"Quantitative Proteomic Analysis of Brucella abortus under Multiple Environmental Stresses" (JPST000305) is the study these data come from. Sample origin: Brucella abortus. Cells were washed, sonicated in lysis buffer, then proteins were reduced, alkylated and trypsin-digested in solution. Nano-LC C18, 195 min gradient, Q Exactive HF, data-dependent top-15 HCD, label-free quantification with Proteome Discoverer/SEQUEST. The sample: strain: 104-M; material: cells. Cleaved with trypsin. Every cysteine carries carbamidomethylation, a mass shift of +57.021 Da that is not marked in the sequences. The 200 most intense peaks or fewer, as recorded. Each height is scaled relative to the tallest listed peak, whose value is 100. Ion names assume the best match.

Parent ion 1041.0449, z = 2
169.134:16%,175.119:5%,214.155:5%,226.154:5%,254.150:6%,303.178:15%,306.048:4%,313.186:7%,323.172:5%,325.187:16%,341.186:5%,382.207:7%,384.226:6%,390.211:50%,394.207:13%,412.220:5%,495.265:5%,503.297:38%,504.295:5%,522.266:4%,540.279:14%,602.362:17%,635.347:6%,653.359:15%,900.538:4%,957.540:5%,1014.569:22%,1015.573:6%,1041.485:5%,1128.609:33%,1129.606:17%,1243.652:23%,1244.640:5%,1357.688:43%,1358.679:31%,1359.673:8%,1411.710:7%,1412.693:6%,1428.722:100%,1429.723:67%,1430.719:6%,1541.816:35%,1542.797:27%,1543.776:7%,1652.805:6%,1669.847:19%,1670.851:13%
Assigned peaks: [(175.119, "y1+"), (303.178, "y3+"), (390.211, "y4+"), (503.297, "y5+"), (602.362, "y6+"), (900.538, "y9+"), (957.540, "y10+"), (1014.569, "y11+"), (1128.609, "y12+"), (1243.652, "y13+"), (1357.688, "y14+"), (1428.722, "y15+"), (1541.816, "y16+"), (1669.847, "y17+"), (412.220, "b5+"), (540.279, "b6+"), (653.359, "b7+"), (1411.710, "y15-NH3+"), (394.207, "b5-H2O+"), (522.266, "b6-H2O+"), (635.347, "b7-H2O+"), (384.226, "a5+"), (254.150, "internal-GPV"), (313.186, "internal-QIA"), (325.187, "internal-PVQ"), (382.207, "internal-GPVQ"), (504.295, "y5+ isotope"), (1015.573, "y11+ isotope"), (1129.606, "y12+ isotope"), (1429.723, "y15+ isotope"), (1430.719, "y15+ 2nd isotope"), (1670.851, "y17+ isotope")]
Hits:
1. ASGPVQIANDNGGGQLVISGAR - 0.99
Modified residues: none
Molecular formula: C86H145N29O31
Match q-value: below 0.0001
Measured neutral mass: 2080.075 Da
Order not fixed by the main ion series: A1-V5, G14-L16, G20-A21